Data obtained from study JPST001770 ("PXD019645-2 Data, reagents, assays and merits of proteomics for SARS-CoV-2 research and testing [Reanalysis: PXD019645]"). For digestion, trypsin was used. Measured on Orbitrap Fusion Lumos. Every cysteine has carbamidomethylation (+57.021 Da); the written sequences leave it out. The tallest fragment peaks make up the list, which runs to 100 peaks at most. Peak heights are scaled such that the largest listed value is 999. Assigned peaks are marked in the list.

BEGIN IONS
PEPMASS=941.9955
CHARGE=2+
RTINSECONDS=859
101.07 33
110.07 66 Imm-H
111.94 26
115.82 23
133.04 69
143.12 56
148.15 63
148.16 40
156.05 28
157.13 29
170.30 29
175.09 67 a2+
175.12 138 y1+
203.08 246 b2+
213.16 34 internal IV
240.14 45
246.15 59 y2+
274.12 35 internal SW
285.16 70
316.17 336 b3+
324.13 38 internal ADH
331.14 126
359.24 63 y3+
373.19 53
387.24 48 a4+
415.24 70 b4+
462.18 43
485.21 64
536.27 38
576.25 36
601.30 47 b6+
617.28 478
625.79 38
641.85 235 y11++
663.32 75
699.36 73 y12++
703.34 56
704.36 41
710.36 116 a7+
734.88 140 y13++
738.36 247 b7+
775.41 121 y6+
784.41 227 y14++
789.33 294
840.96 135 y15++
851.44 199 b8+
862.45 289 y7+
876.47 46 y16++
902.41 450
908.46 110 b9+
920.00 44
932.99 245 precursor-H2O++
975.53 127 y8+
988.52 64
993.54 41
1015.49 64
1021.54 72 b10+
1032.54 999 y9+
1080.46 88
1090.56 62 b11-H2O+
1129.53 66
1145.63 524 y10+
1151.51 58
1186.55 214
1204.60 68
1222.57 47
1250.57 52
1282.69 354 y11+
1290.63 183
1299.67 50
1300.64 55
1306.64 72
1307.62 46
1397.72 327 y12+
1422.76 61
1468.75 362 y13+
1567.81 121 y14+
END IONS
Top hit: MAIVADHLGLSWTELAR
Confidence in the match: high
PTMs: none
Molecular formula: C84H135N23O24S
Calculated monoisotopic mass: 1881.9771 Da
Precursor mass error: -0.3 ppm
Bond coverage: 14 of 16
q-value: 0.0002
Precursor neutral mass: 1881.976 Da